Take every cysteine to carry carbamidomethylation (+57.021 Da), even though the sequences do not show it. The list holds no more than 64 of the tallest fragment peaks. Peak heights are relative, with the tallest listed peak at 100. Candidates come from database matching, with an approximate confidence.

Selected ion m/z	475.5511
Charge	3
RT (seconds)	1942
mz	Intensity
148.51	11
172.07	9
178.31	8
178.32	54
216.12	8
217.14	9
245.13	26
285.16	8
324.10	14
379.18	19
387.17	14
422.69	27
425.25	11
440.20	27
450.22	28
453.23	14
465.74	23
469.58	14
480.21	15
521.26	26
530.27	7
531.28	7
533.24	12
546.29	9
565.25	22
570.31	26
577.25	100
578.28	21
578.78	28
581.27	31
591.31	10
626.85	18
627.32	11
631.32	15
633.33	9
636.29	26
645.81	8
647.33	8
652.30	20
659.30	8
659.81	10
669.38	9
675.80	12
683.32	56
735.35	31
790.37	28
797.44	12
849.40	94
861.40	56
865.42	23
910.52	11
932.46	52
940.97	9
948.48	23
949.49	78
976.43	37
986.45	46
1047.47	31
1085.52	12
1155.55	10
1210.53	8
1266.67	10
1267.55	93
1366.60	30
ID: YCVHNVADAYGR
How sure: very strong, 99%
Other candidates: none
Chemical formula: C61H89N19O19S
Calculated monoisotopic mass: 1423.6303 Da
Precursor error: +0.8 ppm
Matched intensity: 53%
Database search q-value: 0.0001
Observed mass: 1423.631 Da
Marked peaks: y5 (581.27), y6 (652.30), y8 (865.42), z2 (216.12), z3 (379.18), z4 (450.22), z5 (565.25), z6 (636.29), z7 (735.35), z8 (849.40), z9 (986.45), z10 (1085.52), b2 (324.10), b6^2 (387.17), b7^2 (422.69), b8^2 (480.21), c3 (440.20), c4 (577.25), c6 (790.37), c7 (861.40), c8 (976.43), c9 (1047.47), c10 (1210.53), c11 (1267.55), internal NVA (285.16)

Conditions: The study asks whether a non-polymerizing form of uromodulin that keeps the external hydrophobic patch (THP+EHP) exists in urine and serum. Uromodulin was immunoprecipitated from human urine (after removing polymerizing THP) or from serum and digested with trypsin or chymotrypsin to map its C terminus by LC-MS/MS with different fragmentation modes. Experimental condition: organism: Homo sapiens; method: Orbitrap Fusion Lumos, trypsin digest, EThcD. Cleaved with trypsin. MS2 fragmentation method: EThcD.